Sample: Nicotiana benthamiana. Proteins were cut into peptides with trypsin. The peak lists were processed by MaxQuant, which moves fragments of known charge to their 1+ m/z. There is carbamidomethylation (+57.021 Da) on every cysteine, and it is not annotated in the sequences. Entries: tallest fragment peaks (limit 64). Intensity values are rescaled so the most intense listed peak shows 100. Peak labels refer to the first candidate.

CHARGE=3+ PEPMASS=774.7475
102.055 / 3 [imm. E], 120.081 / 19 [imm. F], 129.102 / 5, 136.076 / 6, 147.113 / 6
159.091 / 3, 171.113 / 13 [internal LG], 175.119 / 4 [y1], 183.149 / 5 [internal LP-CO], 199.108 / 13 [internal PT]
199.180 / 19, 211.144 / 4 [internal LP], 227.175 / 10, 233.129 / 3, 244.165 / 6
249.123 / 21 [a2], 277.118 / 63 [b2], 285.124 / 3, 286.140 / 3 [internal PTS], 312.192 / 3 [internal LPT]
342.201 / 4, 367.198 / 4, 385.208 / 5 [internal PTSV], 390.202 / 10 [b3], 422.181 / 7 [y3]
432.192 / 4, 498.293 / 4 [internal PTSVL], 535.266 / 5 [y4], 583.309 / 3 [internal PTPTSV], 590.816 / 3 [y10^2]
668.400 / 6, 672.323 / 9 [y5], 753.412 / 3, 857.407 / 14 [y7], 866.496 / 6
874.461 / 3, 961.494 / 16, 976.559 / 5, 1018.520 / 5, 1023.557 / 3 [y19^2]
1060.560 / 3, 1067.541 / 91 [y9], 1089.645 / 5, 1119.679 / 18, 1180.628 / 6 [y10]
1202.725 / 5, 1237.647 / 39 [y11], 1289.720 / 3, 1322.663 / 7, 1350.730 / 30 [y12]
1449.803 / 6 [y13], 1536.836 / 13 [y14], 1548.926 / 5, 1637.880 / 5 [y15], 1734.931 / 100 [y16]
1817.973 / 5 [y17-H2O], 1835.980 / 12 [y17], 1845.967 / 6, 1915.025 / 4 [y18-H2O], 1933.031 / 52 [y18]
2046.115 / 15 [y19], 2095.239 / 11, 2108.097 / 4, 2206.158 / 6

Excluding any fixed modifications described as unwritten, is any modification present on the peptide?
Modifications to report: none.

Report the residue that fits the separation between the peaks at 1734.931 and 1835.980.
Taking the difference yields 101.049, in agreement with threonine (T), residue mass 101.048.

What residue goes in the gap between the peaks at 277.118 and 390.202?
Observed 113.084, residue mass 113.084, matched to leucine or isoleucine (L/I).

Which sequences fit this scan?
{"FELPTPTSVLGLPIGQHISCR": "99%"}